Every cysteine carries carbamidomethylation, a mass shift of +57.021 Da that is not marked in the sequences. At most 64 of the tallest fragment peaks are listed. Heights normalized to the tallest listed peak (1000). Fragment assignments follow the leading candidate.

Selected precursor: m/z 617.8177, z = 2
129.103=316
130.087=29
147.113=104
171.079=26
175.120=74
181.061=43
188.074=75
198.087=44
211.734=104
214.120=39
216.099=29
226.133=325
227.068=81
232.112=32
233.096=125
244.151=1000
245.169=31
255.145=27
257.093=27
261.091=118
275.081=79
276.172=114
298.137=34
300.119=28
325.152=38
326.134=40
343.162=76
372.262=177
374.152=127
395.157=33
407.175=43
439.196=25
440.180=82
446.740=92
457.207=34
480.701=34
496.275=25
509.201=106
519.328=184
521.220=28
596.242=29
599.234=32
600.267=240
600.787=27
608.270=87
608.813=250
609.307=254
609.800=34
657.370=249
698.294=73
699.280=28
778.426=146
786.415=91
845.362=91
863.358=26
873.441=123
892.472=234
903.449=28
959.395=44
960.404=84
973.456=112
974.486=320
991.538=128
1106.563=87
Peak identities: 129.103 = y1-H2O; 130.087 = y1-NH3; 147.113 = y1; 216.099 = a2; 227.068 = b2-NH3; 325.152 = b3-H2O; 326.134 = b3-NH3; 343.162 = b3; 372.262 = y3; 374.152 = internal-VNC; 407.175 = internal-CVF; 439.196 = b4-H2O; 440.180 = b4-NH3; 446.740 = y7(2+); 457.207 = b4; 496.275 = y8(2+); 519.328 = y4; 521.220 = internal-NCVF; 599.234 = b5-H2O; 608.813 = precursor-H2O(2+); 609.307 = precursor-NH3(2+); 698.294 = b6-H2O; 699.280 = b6-NH3; 778.426 = y6; 845.362 = b7-H2O; 863.358 = b7; 892.472 = y7; 973.456 = b8-H2O; 991.538 = y8; 1106.563 = y9
Rank 1: QDVNCVFKPK
Match probability: 99%
Monoisotopic mass: 1233.6176 Da
Precursor mass error: +2.6 ppm
Intensity explained: 44%
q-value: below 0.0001
Observed mass: 1233.621 Da
Order not fixed by the main ion series: C5-V6, K8-P9
Probable co-eluting peptide: METSEGPASGLR, 2+, precursor 617.79. Ions: 175.120 = y1; 261.091 = b2; 657.370 = y7; 786.415 = y8; 873.441 = y9; 974.486 = y10

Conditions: Origin (species): Brucella abortus. Sample conditions: strain: 104-M; material: cells. The sample was digested using trypsin. Recorded on Q Exactive.